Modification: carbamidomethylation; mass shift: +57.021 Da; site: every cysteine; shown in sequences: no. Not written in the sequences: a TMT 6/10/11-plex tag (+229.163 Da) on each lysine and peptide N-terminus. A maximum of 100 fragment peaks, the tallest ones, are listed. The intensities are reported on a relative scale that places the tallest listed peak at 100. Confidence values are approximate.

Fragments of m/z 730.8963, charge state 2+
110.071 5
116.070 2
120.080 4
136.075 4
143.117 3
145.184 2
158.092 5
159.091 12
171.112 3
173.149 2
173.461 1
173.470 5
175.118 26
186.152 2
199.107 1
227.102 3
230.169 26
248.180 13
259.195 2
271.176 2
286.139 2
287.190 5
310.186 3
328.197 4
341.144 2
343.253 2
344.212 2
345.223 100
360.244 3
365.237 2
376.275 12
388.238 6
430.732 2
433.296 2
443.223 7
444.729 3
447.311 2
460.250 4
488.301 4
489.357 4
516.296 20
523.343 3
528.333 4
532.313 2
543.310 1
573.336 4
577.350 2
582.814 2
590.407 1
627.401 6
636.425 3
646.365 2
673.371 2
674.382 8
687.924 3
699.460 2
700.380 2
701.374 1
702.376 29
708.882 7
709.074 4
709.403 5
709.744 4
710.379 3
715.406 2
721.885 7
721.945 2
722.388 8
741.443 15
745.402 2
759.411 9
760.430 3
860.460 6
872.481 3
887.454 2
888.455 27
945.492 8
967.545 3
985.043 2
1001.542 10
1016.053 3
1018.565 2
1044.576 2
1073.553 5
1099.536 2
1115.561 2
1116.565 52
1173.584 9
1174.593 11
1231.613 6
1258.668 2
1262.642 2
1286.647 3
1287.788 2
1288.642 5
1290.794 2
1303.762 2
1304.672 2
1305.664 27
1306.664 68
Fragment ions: 175.12 (y1); 345.22 (y3); 460.25 (y4); 573.34 (y5); 759.41 (y6); 945.49 (y7); 1073.55 (y8); 1174.59 (y9); 287.19 (b1); 388.24 (b2); 516.30 (b3); 702.38 (b4); 888.46 (b5); 1001.54 (b6); 1116.57 (b7); 1173.58 (b8); 158.09 (y1-NH3); 271.18 (y2-NH3); 328.20 (y3-NH3); 443.22 (y4-NH3); 1099.54 (b7-NH3); 259.20 (a1); 360.24 (a2); 488.30 (a3); 674.38 (a4); 860.46 (a5); 721.89 (parent-H2O(2+)); 722.39 (parent-NH3(2+)); 143.12 (GI-CO internal); 171.11 (GI internal); 286.14 (IDG internal); 159.09 (imm W); 230.17 (tag ion)
Top hit: GTQWWIDGIR
Chance of being right: 99%
PTMs: only the fixed ones
Calculated mass: 1459.7775 Da
Precursor error: +0.4 ppm
Intensity explained: 59%
Cleavages seen: 9 of 9
Taxon: Chaetomium thermophilum
Observed mass: 1459.778 Da
Order not shown by the fragments: none

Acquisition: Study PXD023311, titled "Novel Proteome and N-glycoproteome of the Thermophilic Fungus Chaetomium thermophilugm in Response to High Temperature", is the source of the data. The sample was taken from Thermochaetoides thermophila. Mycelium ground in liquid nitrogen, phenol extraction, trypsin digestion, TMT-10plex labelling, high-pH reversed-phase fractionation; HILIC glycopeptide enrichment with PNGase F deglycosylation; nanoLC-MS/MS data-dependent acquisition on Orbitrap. Conditions of this sample: strain: CGMCC 3.17990; material: mycelium; medium: CCM medium; time: 3 days growth; temperature: 30, 50 and 55 °C mixed in one TMT set; fraction: 17. For digestion, trypsin was used. How were the spectra acquired? On Q Exactive Plus, using HCD.